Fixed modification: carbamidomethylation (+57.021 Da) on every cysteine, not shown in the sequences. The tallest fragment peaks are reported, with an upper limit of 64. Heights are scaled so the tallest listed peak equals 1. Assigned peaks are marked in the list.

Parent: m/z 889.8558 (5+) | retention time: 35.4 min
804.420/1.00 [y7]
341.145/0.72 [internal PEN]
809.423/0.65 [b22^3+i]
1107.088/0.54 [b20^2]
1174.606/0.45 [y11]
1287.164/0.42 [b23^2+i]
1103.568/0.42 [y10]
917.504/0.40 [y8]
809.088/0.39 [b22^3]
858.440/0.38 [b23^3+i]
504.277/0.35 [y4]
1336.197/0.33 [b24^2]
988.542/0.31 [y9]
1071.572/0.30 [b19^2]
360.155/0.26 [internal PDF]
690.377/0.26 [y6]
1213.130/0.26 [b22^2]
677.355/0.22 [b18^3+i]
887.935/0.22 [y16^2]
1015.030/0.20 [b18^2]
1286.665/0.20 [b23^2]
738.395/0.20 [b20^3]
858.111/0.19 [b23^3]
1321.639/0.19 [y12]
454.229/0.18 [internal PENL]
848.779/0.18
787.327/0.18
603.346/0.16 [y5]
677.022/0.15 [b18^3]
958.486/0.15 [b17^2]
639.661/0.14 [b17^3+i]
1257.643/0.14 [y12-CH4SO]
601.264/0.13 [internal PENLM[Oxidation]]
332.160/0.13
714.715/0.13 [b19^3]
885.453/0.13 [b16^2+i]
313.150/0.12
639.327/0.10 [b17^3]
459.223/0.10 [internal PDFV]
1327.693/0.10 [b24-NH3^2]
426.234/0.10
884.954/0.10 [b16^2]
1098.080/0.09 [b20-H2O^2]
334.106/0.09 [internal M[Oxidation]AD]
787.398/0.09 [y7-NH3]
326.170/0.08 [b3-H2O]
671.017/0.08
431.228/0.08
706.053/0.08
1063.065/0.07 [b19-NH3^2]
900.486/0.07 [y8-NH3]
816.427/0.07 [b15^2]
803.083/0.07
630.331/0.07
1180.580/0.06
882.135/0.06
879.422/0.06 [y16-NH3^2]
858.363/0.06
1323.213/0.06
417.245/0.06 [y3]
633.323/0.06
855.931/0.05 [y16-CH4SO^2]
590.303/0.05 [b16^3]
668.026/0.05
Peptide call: ELTLAAHHVNSHAIHHFLIAPDFVPENLM[Oxidation]ADAINSVSEIR, 90%
PTMs: oxidation on M29
Theoretical neutral mass: 4444.2386 Da
Error: +0.9 ppm
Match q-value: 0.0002
Source protein: Coenzyme F420 hydrogenase subunit alpha (frhA, P19496)
Observed mass: 4444.243 Da
Stretches of unproven order: E1-H15, P21-D22, P25-L28, E38-R40

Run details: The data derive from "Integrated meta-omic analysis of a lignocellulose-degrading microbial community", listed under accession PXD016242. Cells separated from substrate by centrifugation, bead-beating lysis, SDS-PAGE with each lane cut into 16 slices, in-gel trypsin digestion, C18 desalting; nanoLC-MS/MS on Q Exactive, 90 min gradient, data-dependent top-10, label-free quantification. The enzyme used for digestion was trypsin. MS2 spectra: HCD, acquired on Q Exactive.